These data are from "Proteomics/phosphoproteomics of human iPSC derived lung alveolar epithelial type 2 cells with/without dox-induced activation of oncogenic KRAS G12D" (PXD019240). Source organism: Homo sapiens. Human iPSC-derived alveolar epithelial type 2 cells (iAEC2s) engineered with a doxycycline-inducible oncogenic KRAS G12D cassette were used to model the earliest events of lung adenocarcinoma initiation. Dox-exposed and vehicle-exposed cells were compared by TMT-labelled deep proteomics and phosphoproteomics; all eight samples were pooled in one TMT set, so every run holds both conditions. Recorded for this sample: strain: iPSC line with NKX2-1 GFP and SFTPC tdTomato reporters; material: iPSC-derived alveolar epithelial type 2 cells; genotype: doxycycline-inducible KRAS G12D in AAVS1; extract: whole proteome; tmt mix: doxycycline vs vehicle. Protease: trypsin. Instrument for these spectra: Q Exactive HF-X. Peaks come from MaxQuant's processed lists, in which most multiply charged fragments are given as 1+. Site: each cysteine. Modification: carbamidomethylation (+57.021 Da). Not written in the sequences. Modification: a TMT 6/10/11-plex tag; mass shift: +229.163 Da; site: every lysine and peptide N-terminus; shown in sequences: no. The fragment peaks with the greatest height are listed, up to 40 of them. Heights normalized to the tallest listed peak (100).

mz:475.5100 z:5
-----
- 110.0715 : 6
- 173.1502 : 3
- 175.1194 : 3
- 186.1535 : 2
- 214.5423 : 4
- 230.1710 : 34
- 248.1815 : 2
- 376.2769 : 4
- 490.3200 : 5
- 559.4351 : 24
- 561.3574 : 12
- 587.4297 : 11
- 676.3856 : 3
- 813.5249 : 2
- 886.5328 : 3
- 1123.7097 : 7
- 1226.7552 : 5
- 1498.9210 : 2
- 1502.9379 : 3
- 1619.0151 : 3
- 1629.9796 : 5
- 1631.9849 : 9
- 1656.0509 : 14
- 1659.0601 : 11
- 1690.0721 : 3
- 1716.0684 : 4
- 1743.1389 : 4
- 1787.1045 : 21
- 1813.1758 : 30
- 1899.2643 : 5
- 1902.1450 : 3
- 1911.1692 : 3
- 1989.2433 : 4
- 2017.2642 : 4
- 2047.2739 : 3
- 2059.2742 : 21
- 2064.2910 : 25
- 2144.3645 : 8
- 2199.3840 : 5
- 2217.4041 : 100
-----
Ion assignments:
ion	m/z
tag ion	230.17
y1	376.28
y3	490.32
a1	559.44
y4	561.36
b1	587.43
y5	676.39
b3	813.52
y11	1787.10
b8	1813.18
Sequence: KPEAKKVDAGGK, 0.99
Formula: C93[13C]20H194N21[15N]5O27
Monoisotopic mass: 2372.5129 Da
Explained intensity: 35%
Bond coverage: 6 of 11
Species: Homo sapiens
Measured neutral mass: 2372.514 Da
Order taken from the database: P2-E3, A4-V7